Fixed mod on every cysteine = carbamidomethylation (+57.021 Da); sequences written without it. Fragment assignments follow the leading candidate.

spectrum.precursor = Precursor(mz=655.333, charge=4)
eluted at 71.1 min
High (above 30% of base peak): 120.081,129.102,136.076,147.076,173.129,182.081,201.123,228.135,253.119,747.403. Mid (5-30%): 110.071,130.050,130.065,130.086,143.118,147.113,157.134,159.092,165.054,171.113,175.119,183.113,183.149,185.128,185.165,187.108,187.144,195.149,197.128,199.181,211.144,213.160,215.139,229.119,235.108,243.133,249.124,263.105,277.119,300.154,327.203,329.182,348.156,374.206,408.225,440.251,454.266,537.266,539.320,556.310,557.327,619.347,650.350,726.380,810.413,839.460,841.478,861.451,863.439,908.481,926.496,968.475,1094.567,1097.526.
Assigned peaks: 147.113 (y(1)+), 408.225 (y(4)+), 537.266 (y(5)+), 650.350 (y(6)+), 747.403 (y(7)+), 374.206 (y(7)++), 861.451 (y(8)+), 277.119 (b(2)+), 348.156 (b(3)+), 129.102 (y(1)-H2O+), 130.086 (y(1)-NH3+), 249.124 (a(2)+), 300.154 (int. LEG), 110.071 (immonium H), 120.081 (immonium F), 136.076 (immonium Y)
Top candidate: FEASLPLYGHEISAEINPLEGGFK
Confidence: strong, 90%
Alternative assignments: -
PTMs: none
Calculated monoisotopic mass: 2617.3064 Da
Backbone bonds with an ion: 8 of 23
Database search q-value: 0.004

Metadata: Digestion protease: trypsin. The measurements used Orbitrap Exploris 480 as the mass spectrometer and HCD for fragmentation.